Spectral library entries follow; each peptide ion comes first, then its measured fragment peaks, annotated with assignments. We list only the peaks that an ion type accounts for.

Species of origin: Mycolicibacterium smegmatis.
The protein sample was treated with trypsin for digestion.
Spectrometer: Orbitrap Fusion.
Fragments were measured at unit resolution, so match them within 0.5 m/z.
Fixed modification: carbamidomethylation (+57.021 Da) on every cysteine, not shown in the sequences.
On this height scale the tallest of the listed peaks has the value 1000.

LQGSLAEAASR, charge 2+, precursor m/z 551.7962
mz = 861.48 rel = 1000 ion = y9
mz = 242.14 rel = 298 ion = b2
mz = 604.35 rel = 263 ion = y6
mz = 486.38 rel = 242 ion = y10-H2O++
mz = 862.42 rel = 240 ion = y9 M+1
mz = 717.45 rel = 185 ion = y7
mz = 804.49 rel = 182 ion = y8
mz = 533.34 rel = 168 ion = y5
mz = 225.09 rel = 167 ion = b2-NH3
mz = 972.42 rel = 128 ion = y10-NH3
mz = 404.27 rel = 123 ion = y4
mz = 175.10 rel = 84 ion = y1
mz = 369.10 rel = 82 ion = b4-NH3
mz = 262.21 rel = 76 ion = y2
mz = 299.28 rel = 51 ion = b3
mz = 368.10 rel = 50 ion = b4-H2O
mz = 718.37 rel = 48 ion = y7 M+1
mz = 605.27 rel = 45 ion = y6 M+1
mz = 534.15 rel = 44 ion = y5 M+1
mz = 989.52 rel = 42 ion = y10
How sure: 99%